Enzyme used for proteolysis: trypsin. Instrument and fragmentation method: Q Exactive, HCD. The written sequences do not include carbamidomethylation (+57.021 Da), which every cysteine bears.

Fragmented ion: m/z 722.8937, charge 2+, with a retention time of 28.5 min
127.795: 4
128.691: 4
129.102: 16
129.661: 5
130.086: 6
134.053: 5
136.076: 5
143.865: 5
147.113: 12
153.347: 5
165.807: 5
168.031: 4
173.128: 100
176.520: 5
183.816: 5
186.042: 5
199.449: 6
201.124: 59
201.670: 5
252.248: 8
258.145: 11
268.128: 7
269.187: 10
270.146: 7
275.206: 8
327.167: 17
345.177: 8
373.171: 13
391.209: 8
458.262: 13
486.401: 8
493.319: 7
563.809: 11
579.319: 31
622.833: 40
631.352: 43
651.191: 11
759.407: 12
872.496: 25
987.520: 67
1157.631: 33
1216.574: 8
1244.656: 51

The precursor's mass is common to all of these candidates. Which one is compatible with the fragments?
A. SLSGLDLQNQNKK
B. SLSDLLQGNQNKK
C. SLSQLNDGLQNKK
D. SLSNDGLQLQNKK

A, i.e. SLSGLDLQNQNKK. Matched b and y ions: 13 for A, 8 for B, 7 for C and 7 for D.

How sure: high
Annotated peaks: 129.102 [y1-H2O], 130.086 [y1-NH3], 147.113 [y1], 173.128 [a2], 201.124 [b2], 258.145 [LSG internal], 270.146 [b3-H2O], 275.206 [y2], 327.167 [b4-H2O], 345.177 [b4], 373.171 [SGLD internal], 458.262 [b5], 579.319 [y10++], 622.833 [y11++], 631.352 [y5], 759.407 [y6], 872.496 [y7], 987.520 [y8], 1157.631 [y10], 1244.656 [y11]